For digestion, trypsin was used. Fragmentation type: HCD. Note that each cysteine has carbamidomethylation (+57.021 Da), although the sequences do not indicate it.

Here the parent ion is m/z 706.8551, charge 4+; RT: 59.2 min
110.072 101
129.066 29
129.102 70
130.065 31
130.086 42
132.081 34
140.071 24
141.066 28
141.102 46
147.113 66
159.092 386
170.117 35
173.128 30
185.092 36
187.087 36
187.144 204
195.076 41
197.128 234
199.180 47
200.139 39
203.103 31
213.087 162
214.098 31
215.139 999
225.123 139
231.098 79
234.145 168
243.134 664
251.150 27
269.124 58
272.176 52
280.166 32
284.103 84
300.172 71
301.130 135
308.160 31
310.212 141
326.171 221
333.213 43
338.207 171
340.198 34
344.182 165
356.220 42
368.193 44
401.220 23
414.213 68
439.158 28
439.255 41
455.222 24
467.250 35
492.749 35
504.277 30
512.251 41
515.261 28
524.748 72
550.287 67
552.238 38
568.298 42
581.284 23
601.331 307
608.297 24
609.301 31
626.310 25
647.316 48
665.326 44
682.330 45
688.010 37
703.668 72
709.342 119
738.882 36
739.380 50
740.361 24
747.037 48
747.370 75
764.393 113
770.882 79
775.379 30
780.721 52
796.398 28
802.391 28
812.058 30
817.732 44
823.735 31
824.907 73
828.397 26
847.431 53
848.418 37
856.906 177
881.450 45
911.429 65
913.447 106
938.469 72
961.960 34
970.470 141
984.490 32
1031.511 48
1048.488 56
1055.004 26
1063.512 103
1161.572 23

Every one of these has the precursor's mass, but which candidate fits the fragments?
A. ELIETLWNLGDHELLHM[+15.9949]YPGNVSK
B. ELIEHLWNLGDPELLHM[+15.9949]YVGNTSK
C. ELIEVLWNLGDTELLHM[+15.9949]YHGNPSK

The answer is A, ELIETLWNLGDHELLHM[+15.9949]YPGNVSK. Matched b and y ion counts: 25 for A, 7 for B and 7 for C.

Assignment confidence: 99%
Peak annotations:
- Imm-H, 110.072
- y1-H2O, 129.102
- y1-NH3, 130.086
- y1, 147.113
- Imm-W, 159.092
- ET-CO internal, 203.103
- ET-H2O internal, 213.087
- a2, 215.139
- b2-H2O, 225.123
- ET internal, 231.098
- y2, 234.145
- b2, 243.134
- LH internal, 251.150
- PGN internal, 269.124
- LW-CO internal, 272.176
- LW internal, 300.172
- WN internal, 301.130
- IET-H2O internal, 326.171
- y3, 333.213
- b3-H2O, 338.207
- IET internal, 344.182
- b3, 356.220
- PGNV internal, 368.193
- TLW internal, 401.220
- LWN internal, 414.213
- GDHE internal, 439.158
- PGNVS internal, 455.222
- b4-H2O, 467.250
- y9-CH4SO^2, 492.749
- y5, 504.277
- TLWN internal, 515.261
- y9^2, 524.748
- b5-H2O, 568.298
- y10^2, 581.284
- y6, 601.331
- y16^3, 609.301
- y17^3, 647.316
- y18^3, 709.342
- y13-CH4SO^2, 738.882
- y13-CH4SO^2 isotope, 739.380
- y19^3, 747.037
- y7-NH3, 747.370
- y7, 764.393
- y13^2, 770.882
- y20^3, 780.721
- y14-CH4SO^2, 796.398
- y21^3, 823.735
- y15-CH4SO^2, 824.907
- y14^2, 828.397
- y8-CH4SO, 847.431
- y15^2, 856.906
- y16-CH4SO^2, 881.450
- y8, 911.429
- y16^2, 913.447
- y17-CH4SO^2, 938.469
- y17-NH3^2, 961.960
- y17^2, 970.470
- y9-CH4SO, 984.490
- y18-CH4SO^2, 1031.511
- y9, 1048.488
- y18-NH3^2, 1055.004
- y18^2, 1063.512
- y10, 1161.572